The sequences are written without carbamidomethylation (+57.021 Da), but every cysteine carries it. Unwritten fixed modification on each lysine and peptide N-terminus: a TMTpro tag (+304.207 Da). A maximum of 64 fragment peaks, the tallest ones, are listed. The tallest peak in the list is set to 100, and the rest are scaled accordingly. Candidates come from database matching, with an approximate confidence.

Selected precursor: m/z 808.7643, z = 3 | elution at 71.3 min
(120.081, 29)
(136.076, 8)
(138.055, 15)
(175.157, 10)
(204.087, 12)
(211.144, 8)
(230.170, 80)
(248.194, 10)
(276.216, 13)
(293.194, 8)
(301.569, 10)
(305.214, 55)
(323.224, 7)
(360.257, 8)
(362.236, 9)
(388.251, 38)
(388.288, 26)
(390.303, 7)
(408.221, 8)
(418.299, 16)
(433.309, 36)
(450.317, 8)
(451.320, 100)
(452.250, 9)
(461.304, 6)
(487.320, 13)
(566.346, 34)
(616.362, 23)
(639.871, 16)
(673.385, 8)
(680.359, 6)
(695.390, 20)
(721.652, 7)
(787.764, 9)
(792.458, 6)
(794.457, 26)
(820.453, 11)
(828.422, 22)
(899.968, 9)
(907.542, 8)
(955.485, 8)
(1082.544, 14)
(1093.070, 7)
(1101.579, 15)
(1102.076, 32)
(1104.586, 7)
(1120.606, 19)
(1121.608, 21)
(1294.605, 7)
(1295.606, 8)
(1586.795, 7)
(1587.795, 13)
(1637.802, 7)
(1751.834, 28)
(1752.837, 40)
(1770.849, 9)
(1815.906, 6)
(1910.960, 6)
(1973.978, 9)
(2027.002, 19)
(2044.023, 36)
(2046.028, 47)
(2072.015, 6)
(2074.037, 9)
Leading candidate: M(ox)VEGFFDRGASIVEDK
Est. probability: 99%
Monoisotopic mass: 2423.2652 Da
Backbone bonds with an ion: 8 of 15
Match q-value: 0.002
Species: Rattus norvegicus
Observed mass: 2423.271 Da
Peak annotations:
m/z 120.081: F immonium
m/z 305.214: cleaved tag
m/z 433.309: y1-H2O+
m/z 451.320: y1+
m/z 452.250: b1+
m/z 487.320: b2-CH4SO+
m/z 566.346: y2+
m/z 616.362: b3-CH4SO+
m/z 639.871: y9++
m/z 673.385: b4-CH4SO+
m/z 680.359: b3+
m/z 695.390: y3+
m/z 794.457: y4+
m/z 820.453: b5-CH4SO+
m/z 907.542: y5+
m/z 1082.544: b7-CH4SO+

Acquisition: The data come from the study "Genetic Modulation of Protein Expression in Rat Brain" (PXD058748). The specimen is from Rattus norvegicus. Conditions of this sample: material: whole brain. The digestion used trypsin. Instrument and fragmentation method: Orbitrap Fusion, HCD.